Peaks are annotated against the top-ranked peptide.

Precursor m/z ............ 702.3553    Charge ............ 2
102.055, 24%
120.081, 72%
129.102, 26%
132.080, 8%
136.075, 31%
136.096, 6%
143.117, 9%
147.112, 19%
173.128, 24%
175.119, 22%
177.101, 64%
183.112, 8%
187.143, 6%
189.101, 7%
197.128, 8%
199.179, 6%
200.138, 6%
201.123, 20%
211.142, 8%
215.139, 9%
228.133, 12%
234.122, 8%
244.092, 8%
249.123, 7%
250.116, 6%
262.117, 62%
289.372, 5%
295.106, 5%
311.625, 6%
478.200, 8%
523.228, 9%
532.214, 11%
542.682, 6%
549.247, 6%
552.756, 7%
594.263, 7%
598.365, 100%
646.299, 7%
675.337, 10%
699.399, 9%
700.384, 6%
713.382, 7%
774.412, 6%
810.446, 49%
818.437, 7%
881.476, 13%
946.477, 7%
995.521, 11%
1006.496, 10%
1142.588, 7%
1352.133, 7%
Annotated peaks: 175.119 y1 +R, 598.365 y6, 713.382 y7 +D, 810.446 y8 +P, 881.476 y9 +A, 995.521 y10 +N, 1142.588 y11 +F, 262.117 b2 +(cam)-FG, 523.228 b4 +FN, 594.263 b5 +A, 177.101 a1, 234.122 a2, 120.081 imm. F
Top hit: (cam)-FGFNAPDPAALAR (more likely than not)
Measured neutral mass: 1402.696 Da

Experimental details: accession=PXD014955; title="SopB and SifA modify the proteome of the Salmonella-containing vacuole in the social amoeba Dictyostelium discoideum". The study's record names Dictyostelium discoideum and Salmonella enterica subsp. enterica serovar Typhimurium str. 14028S. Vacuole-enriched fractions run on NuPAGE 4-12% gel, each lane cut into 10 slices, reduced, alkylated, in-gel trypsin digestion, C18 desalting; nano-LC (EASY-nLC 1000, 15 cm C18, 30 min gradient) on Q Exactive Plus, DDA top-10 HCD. The sample: fraction: gel slice 4. Proteins were cut into peptides with trypsin. Fragmented by HCD.